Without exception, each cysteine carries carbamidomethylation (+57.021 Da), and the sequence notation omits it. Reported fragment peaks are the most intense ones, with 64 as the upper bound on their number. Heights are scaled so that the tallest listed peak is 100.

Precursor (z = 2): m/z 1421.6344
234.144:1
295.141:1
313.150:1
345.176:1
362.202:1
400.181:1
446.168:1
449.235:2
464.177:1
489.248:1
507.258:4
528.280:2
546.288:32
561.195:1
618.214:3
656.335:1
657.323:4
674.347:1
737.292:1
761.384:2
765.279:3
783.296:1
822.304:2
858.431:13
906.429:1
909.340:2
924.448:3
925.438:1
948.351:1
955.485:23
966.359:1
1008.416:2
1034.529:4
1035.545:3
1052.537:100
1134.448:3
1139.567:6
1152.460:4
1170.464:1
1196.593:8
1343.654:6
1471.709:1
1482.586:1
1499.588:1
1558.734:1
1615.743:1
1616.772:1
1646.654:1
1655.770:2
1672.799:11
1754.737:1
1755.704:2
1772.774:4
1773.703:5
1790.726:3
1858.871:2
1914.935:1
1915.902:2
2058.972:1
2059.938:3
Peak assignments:
y2: 234.14
PSQ-18 internal: 295.14
PSQ internal: 313.15
y3-17: 345.18
y3: 362.20
SQPS internal: 400.18
b5-18: 446.17
y4: 449.24
b5: 464.18
PPPSQ internal: 507.26
y5-18: 528.28
y5: 546.29
b6-18: 561.20
b7-18: 618.21
y6-18: 656.34
y6-17: 657.32
y6: 674.35
y7: 761.38
b8-18: 765.28
b8: 783.30
b9-18: 822.30
y8: 858.43
b10-18: 909.34
y9: 955.49
b11-18: 966.36
y10-18: 1034.53
y10: 1052.54
y11: 1139.57
b13-18: 1152.46
b13: 1170.46
y12: 1196.59
y13: 1343.65
y14: 1471.71
b17-17: 1482.59
b17: 1499.59
y15: 1558.73
y16: 1615.74
b18: 1646.65
y17-17: 1655.77
y17: 1672.80
b20-17: 1773.70
b20: 1790.73
y19: 1858.87
y20: 1915.90
y22: 2059.94
Hits:
  SGFGDDGFGSGSVGGSQFGSPPPSQPSQSK | 0.99
Elemental formula: C121H176N34O46
Intensity explained: 91%
Cleavages seen: 20 of 29
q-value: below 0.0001
Source protein: EDE1 protein (SMACR_08160, A0A8S8ZCT8)
Residues whose order the peaks leave open: S1-D5, D6-F8, G9-S10, S12-V13, S29-K30

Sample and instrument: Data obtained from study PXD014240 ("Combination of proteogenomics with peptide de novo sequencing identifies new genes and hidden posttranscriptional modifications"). Species sampled: Sordaria macrospora. Recorded for this sample: strain: R19027 (wild type); genotype: wild type; genome: PRJNA391581; material: mycelium; time: 7 days; medium: BMM liquid medium; method: trypsin digestion, pH 8. Protease: trypsin.